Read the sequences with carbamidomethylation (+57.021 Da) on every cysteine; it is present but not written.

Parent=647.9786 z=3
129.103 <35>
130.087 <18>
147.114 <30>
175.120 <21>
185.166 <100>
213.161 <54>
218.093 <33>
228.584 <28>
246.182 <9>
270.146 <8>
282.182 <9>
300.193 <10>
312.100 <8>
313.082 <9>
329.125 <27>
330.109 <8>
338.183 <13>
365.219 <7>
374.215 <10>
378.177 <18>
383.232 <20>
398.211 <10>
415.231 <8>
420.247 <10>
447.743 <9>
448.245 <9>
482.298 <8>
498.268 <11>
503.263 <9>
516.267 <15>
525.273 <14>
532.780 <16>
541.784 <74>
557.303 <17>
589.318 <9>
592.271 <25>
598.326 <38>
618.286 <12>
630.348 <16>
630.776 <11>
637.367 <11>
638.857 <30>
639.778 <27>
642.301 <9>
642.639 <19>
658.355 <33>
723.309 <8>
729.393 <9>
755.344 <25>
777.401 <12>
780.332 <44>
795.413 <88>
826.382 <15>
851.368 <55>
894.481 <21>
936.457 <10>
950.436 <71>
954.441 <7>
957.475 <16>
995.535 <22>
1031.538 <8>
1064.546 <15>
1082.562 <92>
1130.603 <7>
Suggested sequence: LRDKTDGAMQAHEDAQR (very likely)
Modifications: none
Matched intensity: 10%
Backbone bonds with an ion: 7 of 16
From protein: Rootletin (CROCC, Q5TZA2)
Location: 573-589
Neutral mass: 1940.914 Da
Order taken from the database: L1-D6, G7-M9, E13-D14, A15-Q16
Peak identities: 175.120 (y1+); 374.215 (y3+); 378.177 (y6++); 618.286 (y5+); 642.301 (prec-NH3+++); 642.639 (prec-NH3+++ isotope); 729.393 (b6+); 755.344 (y6+); 826.382 (y7+); 954.441 (y8+)
Probable co-eluting peptide: VLSTVHTHSSVK/2 at m/z 647.86, with 147.114 (y1+); 213.161 (b2+); 246.182 (y2+); 300.193 (b3+); 420.247 (y4+); 557.303 (y5+); 637.367 (b6+); 658.355 (y6+); 795.413 (y7+); 894.481 (y8+); 995.535 (y9+); 1082.562 (y10+)

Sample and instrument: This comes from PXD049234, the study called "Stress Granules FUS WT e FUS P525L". Sample organism: Homo sapiens. The study characterises the protein content of stress granules in a neural human cell model carrying wild-type FUS or the ALS-linked FUS P525L mutant. Stress granules induced by arsenite were immunoprecipitated through GFP-tagged G3BP1, with beads-only controls, in triplicate. The sample: material: stress granule immunoprecipitate; genotype: FUS wild type; treatment: anti-GFP pull-down (GFP-G3BP1); stress: sodium arsenite 0.5 mM. For digestion, trypsin was used. The measurements used Orbitrap Exploris 480 as the mass spectrometer and HCD for fragmentation.